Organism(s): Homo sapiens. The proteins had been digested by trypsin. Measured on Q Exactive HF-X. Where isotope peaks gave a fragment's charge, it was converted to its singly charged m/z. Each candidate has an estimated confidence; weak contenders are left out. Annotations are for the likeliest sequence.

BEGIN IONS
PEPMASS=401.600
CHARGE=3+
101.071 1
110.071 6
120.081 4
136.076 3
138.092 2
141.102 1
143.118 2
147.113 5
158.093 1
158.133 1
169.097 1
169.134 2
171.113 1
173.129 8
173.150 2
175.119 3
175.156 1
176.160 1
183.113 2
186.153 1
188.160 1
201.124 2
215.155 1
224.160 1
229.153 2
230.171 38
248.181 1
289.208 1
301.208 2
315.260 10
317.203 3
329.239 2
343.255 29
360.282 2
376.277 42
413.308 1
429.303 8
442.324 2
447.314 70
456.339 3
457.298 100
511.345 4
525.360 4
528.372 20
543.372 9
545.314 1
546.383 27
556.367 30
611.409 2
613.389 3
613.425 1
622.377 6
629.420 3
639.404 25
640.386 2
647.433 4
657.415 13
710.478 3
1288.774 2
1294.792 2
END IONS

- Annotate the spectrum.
  internal-VA-CO at 143.118; internal-VA at 171.113; internal-VT-CO at 173.129; internal-VT-H2O at 183.113; internal-VT at 201.124; y2++ at 224.160; cleaved tag at 230.171; a1+ at 315.260; b1+ at 343.255; y1+ at 376.277; a2+ at 429.303; y2+ at 447.314; b2+ at 457.298; a3+ at 528.372; y3+ at 546.383; b3+ at 556.367; y4-H2O+ at 629.420; b4-H2O+ at 639.404; b4-NH3+ at 640.386; y4+ at 647.433; b4+ at 657.415

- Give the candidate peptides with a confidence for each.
  [+229.1629]-INVTVAK[+229.1629] (confidence 99%)

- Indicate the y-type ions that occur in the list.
  y1, y2, y3 and y4.

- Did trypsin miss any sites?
  It has none.

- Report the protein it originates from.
  RNA-binding protein 28 (RBM28, Q9NW13), residues 73 to 79.

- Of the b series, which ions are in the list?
  b1, b2, b3 and b4.